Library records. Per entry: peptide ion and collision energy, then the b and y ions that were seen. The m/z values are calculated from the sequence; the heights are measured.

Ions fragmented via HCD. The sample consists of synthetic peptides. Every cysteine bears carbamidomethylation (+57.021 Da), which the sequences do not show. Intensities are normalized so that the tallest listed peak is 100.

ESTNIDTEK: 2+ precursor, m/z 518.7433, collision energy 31
pk 147.113 59.0 "y1"
pk 217.082 11.0 "b2"
pk 276.155 9.0 "y2"
pk 377.203 32.0 "y3"
pk 410.706 6.0 "y7^2+"
pk 492.230 100.0 "y4"
pk 605.314 47.0 "y5"
pk 719.357 41.0 "y6"
pk 820.405 30.0 "y7"
pk 907.437 11.0 "y8"

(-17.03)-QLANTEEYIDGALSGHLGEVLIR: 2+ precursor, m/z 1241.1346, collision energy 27
pk 175.119 38.0 "y1"
pk 401.287 17.0 "y3"
pk 500.355 20.0 "y4"
pk 511.251 41.0 "b5"
pk 640.294 28.0 "b6"
pk 661.383 29.0 "y13^2+"
pk 686.420 51.0 "y6"
pk 769.336 82.0 "b7"
pk 799.504 30.0 "y7"
pk 856.970 26.0 "y16^2+"
pk 921.491 17.0 "y17^2+"
pk 932.400 52.0 "b8"
pk 936.562 21.0 "y8"
pk 993.584 40.0 "y9"
pk 1045.484 28.0 "b9"
pk 1080.616 75.0 "y10"
pk 1093.558 22.0 "y20^2+"
pk 1193.700 53.0 "y11"
pk 1217.532 16.0 "b11"
pk 1321.759 100.0 "y13"
pk 1436.786 86.0 "y14"
pk 1549.870 31.0 "y15"
pk 1682.766 17.0 "b16"
pk 1712.933 23.0 "y16"
pk 1795.850 17.0 "b17"

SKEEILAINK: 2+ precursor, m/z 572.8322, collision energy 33
pk 147.113 60.0 "y1"
pk 216.134 71.0 "b2"
pk 261.156 85.0 "y2"
pk 345.177 33.0 "b3"
pk 374.240 27.0 "y3"
pk 445.277 48.0 "y4"
pk 474.219 13.0 "b4"
pk 529.316 30.0 "y9^2+"
pk 558.361 45.0 "y5"
pk 587.304 17.0 "b5"
pk 671.445 26.0 "y6"
pk 700.388 14.0 "b6"
pk 771.425 24.0 "b7"
pk 800.488 44.0 "y7"
pk 884.509 9.0 "b8"
pk 929.530 100.0 "y8"

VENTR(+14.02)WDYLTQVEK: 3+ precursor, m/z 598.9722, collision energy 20
pk 147.113 3.0 "y1"
pk 229.118 36.0 "b2"
pk 276.155 1.0 "y2"
pk 302.669 3.0 "y5^2+"
pk 307.666 4.0 "b5^2+"
pk 343.161 1.0 "b3"
pk 375.224 1.0 "y3"
pk 440.742 2.0 "y7^2+"
pk 458.220 12.0 "b7^2+"
pk 503.282 1.0 "y4"
pk 539.751 6.0 "b8^2+"
pk 596.293 6.0 "b9^2+"
pk 604.330 21.0 "y5"
pk 614.326 3.0 "b5"
pk 676.354 5.0 "y10^2+"
pk 710.846 1.0 "b11^2+"
pk 717.414 11.0 "y6"
pk 726.878 8.0 "y11^2+"
pk 783.899 100.0 "y12^2+"
pk 824.902 1.0 "b13^2+"
pk 848.420 35.0 "y13^2+"
pk 880.477 6.0 "y7"
pk 915.432 3.0 "b7"
pk 995.504 4.0 "y8"
pk 1078.495 4.0 "b8"

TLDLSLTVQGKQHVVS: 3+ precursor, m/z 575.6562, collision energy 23
pk 106.050 1.0 "y1"
pk 205.118 3.0 "y2"
pk 215.139 28.0 "b2"
pk 330.166 12.0 "b3"
pk 443.250 2.0 "b4"
pk 530.282 2.0 "b5"
pk 541.801 3.0 "y10^2+"
pk 569.304 2.0 "y5"
pk 598.343 5.0 "y11^2+"
pk 641.859 18.0 "y12^2+"
pk 642.862 2.0 "b12^2+"
pk 698.401 13.0 "y13^2+"
pk 711.391 2.0 "b13^2+"
pk 754.421 3.0 "y7"
pk 755.915 100.0 "y14^2+"
pk 760.925 2.0 "b14^2+"
pk 812.457 4.0 "y15^2+"
pk 882.479 2.0 "y8"

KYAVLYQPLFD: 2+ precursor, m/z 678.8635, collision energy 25
pk 134.045 2.0 "y1"
pk 281.113 100.0 "y2"
pk 292.166 2.0 "b2"
pk 363.203 5.0 "b3"
pk 369.713 2.0 "b6^2+"
pk 394.197 3.0 "y3"
pk 433.742 24.0 "b7^2+"
pk 462.271 27.0 "b4"
pk 482.269 39.0 "b8^2+"
pk 491.250 86.0 "y4"
pk 538.811 14.0 "b9^2+"
pk 575.355 17.0 "b5"
pk 612.345 12.0 "b10^2+"
pk 619.309 14.0 "y5"
pk 738.419 19.0 "b6"
pk 782.372 3.0 "y6"
pk 866.477 55.0 "b7"
pk 895.456 5.0 "y7"
pk 963.530 2.0 "b8"
pk 1076.614 47.0 "b9"

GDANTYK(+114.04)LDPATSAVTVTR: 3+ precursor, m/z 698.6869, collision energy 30
pk 173.056 10.0 "b2"
pk 175.119 8.0 "y1"
pk 244.093 13.0 "b3"
pk 276.167 8.0 "y2"
pk 358.136 6.0 "b4"
pk 375.235 15.0 "y3"
pk 459.183 12.0 "b5"
pk 476.283 68.0 "y4"
pk 501.783 33.0 "y10^2+"
pk 575.351 84.0 "y5"
pk 646.388 58.0 "y6"
pk 733.420 89.0 "y7"
pk 736.907 8.0 "y13^2+"
pk 818.439 5.0 "y14^2+"
pk 834.468 100.0 "y8"
pk 864.385 11.0 "b7"
pk 905.505 34.0 "y9"
pk 960.471 5.0 "b18^2+"
pk 977.469 9.0 "b8"
pk 1002.558 71.0 "y10"
pk 1092.496 27.0 "b9"
pk 1117.585 15.0 "y11"
pk 1230.669 5.0 "y12"

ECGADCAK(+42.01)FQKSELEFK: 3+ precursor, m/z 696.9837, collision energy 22
pk 290.081 8.0 "b2"
pk 294.181 4.0 "y2"
pk 440.742 4.0 "y7^2+"
pk 504.772 3.0 "y8^2+"
pk 536.308 1.0 "y4"
pk 578.306 14.0 "y9^2+"
pk 663.359 13.0 "y10^2+"
pk 698.877 16.0 "y11^2+"
pk 752.383 3.0 "y6"
pk 778.893 32.0 "y12^2+"
pk 836.406 77.0 "y13^2+"
pk 871.925 16.0 "y14^2+"
pk 898.385 1.0 "b15^2+"
pk 900.435 100.0 "y15^2+"
pk 980.451 2.0 "y16^2+"